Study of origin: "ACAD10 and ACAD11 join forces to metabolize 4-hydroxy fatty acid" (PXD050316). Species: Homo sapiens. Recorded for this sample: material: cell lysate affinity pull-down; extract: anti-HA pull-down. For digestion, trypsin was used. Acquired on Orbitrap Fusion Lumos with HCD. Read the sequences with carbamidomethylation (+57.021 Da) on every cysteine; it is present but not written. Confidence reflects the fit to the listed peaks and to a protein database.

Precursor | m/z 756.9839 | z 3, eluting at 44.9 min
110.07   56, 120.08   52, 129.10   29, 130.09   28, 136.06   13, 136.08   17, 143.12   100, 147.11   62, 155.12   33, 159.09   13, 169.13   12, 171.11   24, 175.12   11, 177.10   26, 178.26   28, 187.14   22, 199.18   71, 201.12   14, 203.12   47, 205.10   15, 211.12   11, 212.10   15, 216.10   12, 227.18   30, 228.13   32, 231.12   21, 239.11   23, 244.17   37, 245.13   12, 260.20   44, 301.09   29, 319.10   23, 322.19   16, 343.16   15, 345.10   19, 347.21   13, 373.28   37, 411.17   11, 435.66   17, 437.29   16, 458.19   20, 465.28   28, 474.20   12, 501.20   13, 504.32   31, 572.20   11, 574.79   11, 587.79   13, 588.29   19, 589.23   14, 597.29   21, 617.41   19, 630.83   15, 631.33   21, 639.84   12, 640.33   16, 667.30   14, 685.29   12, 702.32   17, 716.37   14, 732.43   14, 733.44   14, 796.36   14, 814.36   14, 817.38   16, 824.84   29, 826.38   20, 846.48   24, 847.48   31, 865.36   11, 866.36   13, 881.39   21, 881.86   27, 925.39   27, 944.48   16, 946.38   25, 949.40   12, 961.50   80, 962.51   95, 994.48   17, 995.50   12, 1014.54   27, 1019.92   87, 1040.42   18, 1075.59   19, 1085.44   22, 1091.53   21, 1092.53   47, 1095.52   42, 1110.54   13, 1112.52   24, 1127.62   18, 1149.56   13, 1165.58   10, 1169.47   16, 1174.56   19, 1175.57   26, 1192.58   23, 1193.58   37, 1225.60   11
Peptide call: VMFENPDFQVDEESEEFR + a sodium ion in place of a proton (+21.982 Da) (site open) (90%)
Precursor neutral mass: 2267.930 Da
Matched peaks: imm F 120.08, y1 175.12, a2 203.12, b2 231.12, y2 322.19, y5 667.30, y13++ 824.84, y14++ 881.86, y7 925.39, y15++ 946.38, y16++ 1019.92, y8 1040.42, y17++ 1085.44